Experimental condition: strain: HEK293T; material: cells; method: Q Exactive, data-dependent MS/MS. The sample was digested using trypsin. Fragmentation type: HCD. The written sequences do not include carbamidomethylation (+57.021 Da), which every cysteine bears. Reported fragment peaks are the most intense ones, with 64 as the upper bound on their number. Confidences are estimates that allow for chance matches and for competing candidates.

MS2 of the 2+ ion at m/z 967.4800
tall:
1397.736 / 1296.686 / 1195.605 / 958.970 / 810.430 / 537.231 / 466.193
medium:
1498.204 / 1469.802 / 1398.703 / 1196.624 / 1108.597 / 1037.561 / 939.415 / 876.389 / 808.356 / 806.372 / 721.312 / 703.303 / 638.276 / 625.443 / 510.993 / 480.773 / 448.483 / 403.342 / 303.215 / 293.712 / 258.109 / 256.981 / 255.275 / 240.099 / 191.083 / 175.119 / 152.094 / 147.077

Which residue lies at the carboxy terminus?
Lysine, written K.

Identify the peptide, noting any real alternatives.
(-17.03)-QPEQATTSAQVACLYRK (99%)

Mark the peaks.
ion	m/z
b2-H2O	191.083
internal EQ-H2O	240.099
internal EQ	258.109
y2	303.215
b4	466.193
b5	537.231
b6	638.276
b7-H2O	721.312
b8-H2O	808.356
y6	810.430
prec-NH3++	958.970
y8	1037.561
y9	1108.597
y11	1296.686
y12	1397.736

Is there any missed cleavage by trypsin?
It contains 1, located after R16.

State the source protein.
DNA ligase 1 (LIG1, P18858), residues 883 to 899.